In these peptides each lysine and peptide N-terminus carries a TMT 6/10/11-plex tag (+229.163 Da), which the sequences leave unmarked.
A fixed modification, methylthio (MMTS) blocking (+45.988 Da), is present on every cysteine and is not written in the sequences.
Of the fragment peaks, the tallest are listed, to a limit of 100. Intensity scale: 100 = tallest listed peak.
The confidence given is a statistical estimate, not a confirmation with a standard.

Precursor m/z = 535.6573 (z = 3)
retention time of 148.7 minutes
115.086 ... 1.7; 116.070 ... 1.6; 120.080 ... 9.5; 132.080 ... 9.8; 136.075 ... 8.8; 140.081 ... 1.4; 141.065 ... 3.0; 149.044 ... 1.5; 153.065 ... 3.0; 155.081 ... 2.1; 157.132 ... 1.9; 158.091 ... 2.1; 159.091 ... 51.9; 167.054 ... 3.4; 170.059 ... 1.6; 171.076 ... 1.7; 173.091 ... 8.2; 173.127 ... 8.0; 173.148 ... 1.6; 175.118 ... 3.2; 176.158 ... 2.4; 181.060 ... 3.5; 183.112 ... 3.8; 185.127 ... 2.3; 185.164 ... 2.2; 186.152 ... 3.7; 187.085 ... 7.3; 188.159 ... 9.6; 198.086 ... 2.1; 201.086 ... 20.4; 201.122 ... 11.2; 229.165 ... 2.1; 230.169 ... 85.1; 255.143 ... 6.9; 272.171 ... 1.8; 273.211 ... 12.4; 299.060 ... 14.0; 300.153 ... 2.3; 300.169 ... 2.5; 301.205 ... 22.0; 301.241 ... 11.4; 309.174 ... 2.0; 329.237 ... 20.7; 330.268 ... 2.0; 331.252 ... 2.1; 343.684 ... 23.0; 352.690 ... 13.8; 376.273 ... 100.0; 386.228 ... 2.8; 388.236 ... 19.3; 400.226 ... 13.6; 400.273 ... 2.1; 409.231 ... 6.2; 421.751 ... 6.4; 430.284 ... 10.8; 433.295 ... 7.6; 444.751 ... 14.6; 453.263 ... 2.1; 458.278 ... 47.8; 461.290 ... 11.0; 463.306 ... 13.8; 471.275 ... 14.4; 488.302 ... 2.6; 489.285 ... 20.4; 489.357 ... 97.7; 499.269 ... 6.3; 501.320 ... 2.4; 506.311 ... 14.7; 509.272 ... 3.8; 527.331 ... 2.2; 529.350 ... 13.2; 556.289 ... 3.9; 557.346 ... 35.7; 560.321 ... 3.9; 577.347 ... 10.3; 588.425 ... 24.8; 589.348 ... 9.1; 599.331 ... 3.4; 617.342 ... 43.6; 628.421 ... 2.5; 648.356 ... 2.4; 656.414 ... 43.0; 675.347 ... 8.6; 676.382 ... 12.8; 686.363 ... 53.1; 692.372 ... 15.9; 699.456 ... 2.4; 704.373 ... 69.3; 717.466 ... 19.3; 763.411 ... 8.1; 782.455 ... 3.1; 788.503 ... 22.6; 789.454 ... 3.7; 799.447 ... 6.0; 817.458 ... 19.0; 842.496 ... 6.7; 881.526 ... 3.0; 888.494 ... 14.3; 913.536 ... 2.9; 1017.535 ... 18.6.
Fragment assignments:
- 376.273: y(1) +K
- 489.357: y(2) +L
- 588.425: y(3) +V
- 717.466: y(4) +E
- 788.503: y(5) +A
- 301.205: b(1) +A
- 388.236: b(2) +S
- 489.285: b(3) +T
- 617.342: b(4) +Q
- 704.373: b(5) +S
- 817.458: b(6) +L
- 888.494: b(7) +A
- 1017.535: b(8) +E
- 699.456: y(4)-18
- 471.275: b(3)-18
- 599.331: b(4)-18
- 686.363: b(5)-18
- 799.447: b(6)-18
- 273.211: a(1)
- 461.290: a(3)
- 589.348: a(4)
- 676.382: a(5)
- 157.132: int LA-28
- 173.091: int AE-28
- 173.127: int SL-28
- 183.112: int SL-18
- 185.127: int LA
- 201.086: int AE
- 201.122: int SL
- 300.153: int AEV
- 230.169: whole tag
Candidate: ASTQSLAEVLK
Chance of being right: 99%
Lower-ranked matches: none close
Chemical formula: C65[13C]8H127N15[15N]2O22
Monoisotopic mass: 1603.9551 Da
Precursor error: -3.1 ppm
Bond coverage: 10 of 10
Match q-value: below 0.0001
Protein: All-trans-retinol 13,14-reductase (Retsat, Q8VHE9)
Residues: 236-246
Protein's organism: Rattus norvegicus

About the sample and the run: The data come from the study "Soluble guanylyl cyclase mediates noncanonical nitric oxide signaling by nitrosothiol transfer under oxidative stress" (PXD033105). The study's record names Mus musculus and Rattus norvegicus. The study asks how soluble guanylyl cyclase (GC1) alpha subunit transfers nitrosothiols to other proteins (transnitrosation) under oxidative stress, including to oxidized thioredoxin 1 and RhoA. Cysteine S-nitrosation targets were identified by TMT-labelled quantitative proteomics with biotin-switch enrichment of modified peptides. Proteolysis was carried out with trypsin. The mass spectrometer used for acquisition was Q Exactive HF.